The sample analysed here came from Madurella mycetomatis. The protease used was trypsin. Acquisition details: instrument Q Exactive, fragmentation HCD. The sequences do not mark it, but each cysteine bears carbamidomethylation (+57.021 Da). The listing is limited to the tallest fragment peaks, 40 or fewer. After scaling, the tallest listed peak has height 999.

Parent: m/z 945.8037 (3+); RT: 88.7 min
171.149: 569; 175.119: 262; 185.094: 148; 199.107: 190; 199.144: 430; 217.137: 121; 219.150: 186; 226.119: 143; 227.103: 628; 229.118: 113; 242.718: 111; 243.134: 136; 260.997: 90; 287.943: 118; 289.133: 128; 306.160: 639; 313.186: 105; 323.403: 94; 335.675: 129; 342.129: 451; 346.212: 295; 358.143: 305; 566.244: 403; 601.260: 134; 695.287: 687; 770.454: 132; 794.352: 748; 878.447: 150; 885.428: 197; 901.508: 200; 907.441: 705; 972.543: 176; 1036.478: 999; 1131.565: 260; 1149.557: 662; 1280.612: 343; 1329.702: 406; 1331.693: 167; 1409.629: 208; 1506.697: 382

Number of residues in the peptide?
It has 24 residues.

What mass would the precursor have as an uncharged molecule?
The neutral mass is 2834.389 Da, from (m/z − 1.00728) × 3.

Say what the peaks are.
175.119 -> y1 | 306.160 -> y2 | 566.244 -> y4 | 695.287 -> y5 | 794.352 -> y6 | 907.441 -> y7 | 1036.478 -> y8 | 1149.557 -> y9 | 1280.612 -> y10 | 1409.629 -> y11 | 1506.697 -> y12 | 199.144 -> b2 | 346.212 -> b3 | 901.508 -> b8 | 972.543 -> b9 | 1329.702 -> b12 | 289.133 -> y2-NH3 | 1131.565 -> y9-H2O | 171.149 -> a2 | 199.107 -> PE-CO internal | 227.103 -> PE internal | 229.118 -> VE internal | 243.134 -> LE internal | 342.129 -> EDP internal | 358.143 -> PEM internal

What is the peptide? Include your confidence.
VVFVNKVDALEDPEMLELVEMEMR
Assignment confidence: 0.99

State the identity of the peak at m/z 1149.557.
m/z 1149.557 represents y9, namely the last 9 residues (LELVEMEMR), charge 1+.

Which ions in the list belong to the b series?
b2, b3, b8, b9 and b12.